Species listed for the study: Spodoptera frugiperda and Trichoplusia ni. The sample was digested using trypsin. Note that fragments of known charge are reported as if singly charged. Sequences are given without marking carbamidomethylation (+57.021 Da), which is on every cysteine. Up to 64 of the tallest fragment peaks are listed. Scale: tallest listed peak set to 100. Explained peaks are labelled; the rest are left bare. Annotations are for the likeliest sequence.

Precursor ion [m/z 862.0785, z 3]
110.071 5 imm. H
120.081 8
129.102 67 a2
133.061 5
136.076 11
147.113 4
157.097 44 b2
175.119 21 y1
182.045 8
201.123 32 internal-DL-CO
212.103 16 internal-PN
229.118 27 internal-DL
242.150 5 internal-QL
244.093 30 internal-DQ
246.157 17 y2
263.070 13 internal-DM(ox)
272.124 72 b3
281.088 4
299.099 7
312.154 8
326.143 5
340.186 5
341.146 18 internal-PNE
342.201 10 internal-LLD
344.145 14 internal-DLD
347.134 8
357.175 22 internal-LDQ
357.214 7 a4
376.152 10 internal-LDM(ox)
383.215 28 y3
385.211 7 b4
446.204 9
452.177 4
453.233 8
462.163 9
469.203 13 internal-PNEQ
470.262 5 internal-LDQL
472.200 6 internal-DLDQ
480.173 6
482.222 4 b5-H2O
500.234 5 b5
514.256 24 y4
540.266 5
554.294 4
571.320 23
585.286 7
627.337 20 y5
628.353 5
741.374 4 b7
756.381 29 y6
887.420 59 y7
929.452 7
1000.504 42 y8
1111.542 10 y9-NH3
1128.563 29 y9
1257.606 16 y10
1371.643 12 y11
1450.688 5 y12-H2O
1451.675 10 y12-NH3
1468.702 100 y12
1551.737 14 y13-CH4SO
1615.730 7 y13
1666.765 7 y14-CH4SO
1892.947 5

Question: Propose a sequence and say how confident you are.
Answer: GVDLDQLLDM(ox)PNEQLMELMHAR
Reliability: 0.99
Competing matches: none

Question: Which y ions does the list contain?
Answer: y1, y2, y3, y4, y5, y6, y7, y8, y9, y10, y11, y12 and y13.

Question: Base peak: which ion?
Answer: The ion observed at m/z 1468.702 is y12. It represents the last 12 residues (PNEQLMELMHAR), charge 1+.